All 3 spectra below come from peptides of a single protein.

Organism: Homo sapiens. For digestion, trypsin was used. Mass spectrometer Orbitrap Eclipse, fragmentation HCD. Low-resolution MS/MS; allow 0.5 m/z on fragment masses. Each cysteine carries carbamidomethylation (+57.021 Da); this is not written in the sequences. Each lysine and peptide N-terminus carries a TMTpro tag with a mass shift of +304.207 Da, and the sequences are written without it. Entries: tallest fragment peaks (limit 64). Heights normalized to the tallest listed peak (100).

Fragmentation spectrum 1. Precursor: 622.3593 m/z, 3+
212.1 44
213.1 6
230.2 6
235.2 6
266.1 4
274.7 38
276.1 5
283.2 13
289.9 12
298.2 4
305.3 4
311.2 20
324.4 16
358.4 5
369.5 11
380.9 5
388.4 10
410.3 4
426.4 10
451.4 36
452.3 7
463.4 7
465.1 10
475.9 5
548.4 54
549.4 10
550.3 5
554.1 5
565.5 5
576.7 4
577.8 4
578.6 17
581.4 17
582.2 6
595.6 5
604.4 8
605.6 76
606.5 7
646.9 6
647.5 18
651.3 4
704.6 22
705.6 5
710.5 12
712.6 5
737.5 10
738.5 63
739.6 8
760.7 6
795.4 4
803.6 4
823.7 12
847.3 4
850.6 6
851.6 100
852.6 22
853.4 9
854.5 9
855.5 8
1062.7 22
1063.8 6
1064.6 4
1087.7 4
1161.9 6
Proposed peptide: CLCLPNVVGPK
How sure: 0.99
Alternatives: none found
Interpreted peaks: 851.6 is b4 | 605.6 is y3 | 738.5 is b3 | 548.4 is y2 | 274.7 is y2²⁺ | 451.4 is y1 | 852.6 is b4 M+1 | 1062.7 is b6 | 704.6 is y4 | 578.6 is b2 | 581.4 is b7²⁺ | 289.9 is b2²⁺ | 823.7 is a4 | 710.5 is a3 | 549.4 is y2 M+1 | 426.4 is b4²⁺ | 739.6 is b3 M+1 | 606.5 is y3 M+1 | 452.3 is y1 M+1 | 1161.9 is b7 | 1063.8 is b6 M+1 | 705.6 is y4 M+1 | 803.6 is y5

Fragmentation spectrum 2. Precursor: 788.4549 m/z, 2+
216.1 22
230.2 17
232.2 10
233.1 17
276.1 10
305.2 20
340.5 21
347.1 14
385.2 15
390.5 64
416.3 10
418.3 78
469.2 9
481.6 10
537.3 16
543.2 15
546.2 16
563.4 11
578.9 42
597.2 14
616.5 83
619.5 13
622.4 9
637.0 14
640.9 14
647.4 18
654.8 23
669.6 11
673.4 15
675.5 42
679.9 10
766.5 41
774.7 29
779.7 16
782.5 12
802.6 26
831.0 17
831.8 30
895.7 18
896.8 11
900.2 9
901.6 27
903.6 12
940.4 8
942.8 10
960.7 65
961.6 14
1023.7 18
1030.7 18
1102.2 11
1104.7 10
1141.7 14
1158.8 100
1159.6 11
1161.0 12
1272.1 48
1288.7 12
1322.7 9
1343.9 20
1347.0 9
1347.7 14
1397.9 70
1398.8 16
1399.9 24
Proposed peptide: IQEVGEITNLR
How sure: 0.99
Alternatives: none found
Interpreted peaks: 1158.8 is y10 | 616.5 is y5 | 418.3 is b1 | 960.7 is b6 | 390.5 is a1 | 675.5 is b3 | 831.8 is b5 | 774.7 is b4 | 901.6 is y8 | 802.6 is y7 | 1030.7 is y9 | 647.4 is a3 | 779.7 is p-H2O²⁺ | 961.6 is b6 M+1 | 1141.7 is y10-NH3 | 1288.7 is b9

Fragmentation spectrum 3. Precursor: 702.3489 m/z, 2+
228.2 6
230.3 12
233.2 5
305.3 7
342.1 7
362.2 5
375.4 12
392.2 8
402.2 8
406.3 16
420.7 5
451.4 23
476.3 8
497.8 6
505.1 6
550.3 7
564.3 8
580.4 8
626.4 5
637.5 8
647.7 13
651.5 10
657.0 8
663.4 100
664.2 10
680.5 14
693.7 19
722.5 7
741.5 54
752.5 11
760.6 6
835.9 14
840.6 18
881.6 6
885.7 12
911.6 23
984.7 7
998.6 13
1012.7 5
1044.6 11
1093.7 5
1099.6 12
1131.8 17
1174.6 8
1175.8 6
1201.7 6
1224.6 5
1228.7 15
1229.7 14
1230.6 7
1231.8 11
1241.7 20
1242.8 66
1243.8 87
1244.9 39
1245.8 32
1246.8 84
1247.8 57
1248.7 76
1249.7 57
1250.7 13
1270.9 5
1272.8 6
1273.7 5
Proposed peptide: TYGDVATGCR
How sure: 0.99
Alternatives: none found
Interpreted peaks: 663.4 is y6 | 741.5 is b4 | 911.6 is b6 | 693.7 is p-H2O²⁺ | 840.6 is b5 | 406.3 is b1 | 1229.7 is b9 | 998.6 is y9 | 392.2 is y3 | 564.3 is y5 | 476.3 is y4-NH3 | 984.7 is a7 | 1230.6 is b9 M+1 | 760.6 is y7-H2O | 1201.7 is a9 | 626.4 is b3 | 1012.7 is b7

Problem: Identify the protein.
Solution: Laminin subunit beta-3 (LAMB3, Q13751).

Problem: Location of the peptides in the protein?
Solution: IQEVGEITNLR (208-218), CLCLPNVVGPK (451-461), TYGDVATGCR (523-532).

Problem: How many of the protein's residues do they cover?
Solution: 3% (32 of 1172 residues).